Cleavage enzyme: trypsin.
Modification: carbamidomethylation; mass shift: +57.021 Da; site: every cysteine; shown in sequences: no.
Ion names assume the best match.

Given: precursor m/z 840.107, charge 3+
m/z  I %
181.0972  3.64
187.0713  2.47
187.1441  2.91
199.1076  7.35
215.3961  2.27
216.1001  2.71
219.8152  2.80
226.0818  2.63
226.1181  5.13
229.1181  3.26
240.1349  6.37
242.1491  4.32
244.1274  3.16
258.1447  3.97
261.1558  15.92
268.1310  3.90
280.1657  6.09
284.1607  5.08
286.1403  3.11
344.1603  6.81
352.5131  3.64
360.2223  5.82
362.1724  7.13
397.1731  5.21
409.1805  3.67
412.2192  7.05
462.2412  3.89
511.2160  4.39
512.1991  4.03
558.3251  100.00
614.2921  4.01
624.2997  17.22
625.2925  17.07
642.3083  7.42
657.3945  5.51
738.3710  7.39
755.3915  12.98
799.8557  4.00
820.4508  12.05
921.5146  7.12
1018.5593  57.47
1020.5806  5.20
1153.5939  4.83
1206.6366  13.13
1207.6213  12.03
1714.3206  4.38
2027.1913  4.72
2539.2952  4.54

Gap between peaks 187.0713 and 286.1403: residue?
Measured gap 99.0690 versus residue mass 99.0684: a match to valine (V).

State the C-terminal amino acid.
Lysine, symbol K.

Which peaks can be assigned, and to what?
internal TP-H2O at 181.0972, b2 at 187.0713, internal TP at 199.1076, internal NT at 216.1001, internal VE at 229.1181, internal LQ at 242.1491, y2-NH3 at 244.1274, a3 at 258.1447, y2 at 261.1558, b3-H2O at 268.1310, b3 at 286.1403, internal QNT at 344.1603, y3 at 360.2223, internal PTY at 362.1724, b4-H2O at 397.1731, internal PTVN at 412.2192, b5-H2O at 511.2160, b5-NH3 at 512.1991, y5 at 558.3251, b6-H2O at 624.2997, b6 at 642.3083, y6 at 657.3945, b7-NH3 at 738.3710, b7 at 755.3915, y7 at 820.4508, y8 at 921.5146, y9 at 1018.5593, y11 at 1206.6366, y11 isotope at 1207.6213

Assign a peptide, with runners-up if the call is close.
1. EGVENLLQNTTISTPTYVPTVNK (confident, 99%)

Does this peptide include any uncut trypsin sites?
The peptide contains none.